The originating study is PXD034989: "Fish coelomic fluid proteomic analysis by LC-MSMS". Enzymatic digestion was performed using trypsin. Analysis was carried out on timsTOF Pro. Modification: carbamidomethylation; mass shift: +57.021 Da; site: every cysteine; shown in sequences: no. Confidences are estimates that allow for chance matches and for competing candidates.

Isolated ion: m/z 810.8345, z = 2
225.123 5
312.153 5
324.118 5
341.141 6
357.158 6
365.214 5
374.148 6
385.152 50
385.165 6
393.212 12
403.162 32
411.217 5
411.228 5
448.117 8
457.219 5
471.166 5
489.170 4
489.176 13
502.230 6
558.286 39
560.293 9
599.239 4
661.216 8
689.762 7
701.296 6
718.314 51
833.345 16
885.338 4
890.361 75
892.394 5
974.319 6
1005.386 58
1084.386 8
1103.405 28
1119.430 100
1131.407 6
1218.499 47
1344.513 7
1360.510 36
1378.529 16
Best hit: ELCVNDGDCPNEAK
Confidence in the match: very strong
Modified residues: only the fixed ones; Elemental formula: C63H101N19O27S2; Precursor error: -0.7 ppm; Bonds covered: 8 of 13; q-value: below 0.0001; Protein: Perlwapin-like (LOC113077913, A0A6P6NCN4); Stretches of unproven order: E1-L2, P10-K14
Marked peaks:
- 225.12: b2-H2O
- 341.14: PNE internal
- 374.15: CVN internal
- 385.15: b3-H2O
- 403.16: b3
- 489.18: CVND internal
- 502.23: b4
- 558.29: y5
- 689.76: y12²⁺
- 718.31: y6
- 833.35: y7
- 885.34: b8-H2O
- 890.36: y8
- 1005.39: y9
- 1119.43: y10
- 1218.50: y11
- 1360.51: y12-H2O
- 1378.53: y12